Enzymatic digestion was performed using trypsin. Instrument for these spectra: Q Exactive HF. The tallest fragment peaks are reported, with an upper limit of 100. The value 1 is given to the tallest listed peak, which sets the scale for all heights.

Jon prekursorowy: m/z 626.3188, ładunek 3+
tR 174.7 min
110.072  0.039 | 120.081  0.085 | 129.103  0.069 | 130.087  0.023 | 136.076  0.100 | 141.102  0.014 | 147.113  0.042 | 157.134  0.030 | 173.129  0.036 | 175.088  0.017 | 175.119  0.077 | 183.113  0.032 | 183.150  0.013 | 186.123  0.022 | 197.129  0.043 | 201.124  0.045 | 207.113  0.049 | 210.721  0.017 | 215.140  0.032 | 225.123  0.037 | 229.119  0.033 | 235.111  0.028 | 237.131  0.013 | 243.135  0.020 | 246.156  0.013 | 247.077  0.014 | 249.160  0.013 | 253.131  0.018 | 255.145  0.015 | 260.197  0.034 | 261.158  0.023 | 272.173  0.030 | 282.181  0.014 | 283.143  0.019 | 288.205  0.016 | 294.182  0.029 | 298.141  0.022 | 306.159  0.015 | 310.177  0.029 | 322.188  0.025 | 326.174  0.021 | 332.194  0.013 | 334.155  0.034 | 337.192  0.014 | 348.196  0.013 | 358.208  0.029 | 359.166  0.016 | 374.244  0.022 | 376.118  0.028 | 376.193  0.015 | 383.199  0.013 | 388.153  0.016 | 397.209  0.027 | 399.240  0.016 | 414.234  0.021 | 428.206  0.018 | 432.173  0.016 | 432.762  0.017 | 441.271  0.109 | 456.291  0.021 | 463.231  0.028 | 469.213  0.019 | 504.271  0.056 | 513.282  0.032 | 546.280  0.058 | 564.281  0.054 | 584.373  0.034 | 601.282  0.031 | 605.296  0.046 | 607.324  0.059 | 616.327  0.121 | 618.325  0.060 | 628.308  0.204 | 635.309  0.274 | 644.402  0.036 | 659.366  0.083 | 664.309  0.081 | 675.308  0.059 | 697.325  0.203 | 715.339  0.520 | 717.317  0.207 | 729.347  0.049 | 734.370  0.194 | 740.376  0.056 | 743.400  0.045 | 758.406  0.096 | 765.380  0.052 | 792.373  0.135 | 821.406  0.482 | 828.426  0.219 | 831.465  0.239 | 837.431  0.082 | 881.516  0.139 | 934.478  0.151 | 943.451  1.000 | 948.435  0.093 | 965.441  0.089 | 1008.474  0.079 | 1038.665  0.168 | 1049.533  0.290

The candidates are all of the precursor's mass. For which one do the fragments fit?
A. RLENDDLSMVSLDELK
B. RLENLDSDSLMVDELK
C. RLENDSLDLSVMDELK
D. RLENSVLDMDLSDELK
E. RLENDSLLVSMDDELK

Answer: C
Tally of matched b and y ions: 8 for A, 10 for B, 14 for C, 5 for D and 9 for E.

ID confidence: almost certain, 99%
Peak assignments:
147.113	y1+
260.197	y2+
504.271	y4+
635.309	y5+
734.370	y6+
821.406	y7+
934.478	y8+
1049.533	y9+
399.240	b3+
513.282	b4+
628.308	b5+
715.339	b6+
828.426	b7+
943.451	b8+
129.103	y1-H2O+
130.087	y1-NH3+
616.327	y11-H2O++
697.325	b6-H2O+
463.231	b8-H2O++
173.129	int SL-CO
183.113	int SL-H2O
201.124	int SL
215.140	int LE-CO
225.123	int LE-H2O
229.119	int LD
243.135	int LE
247.077	int MD
376.118	int MDE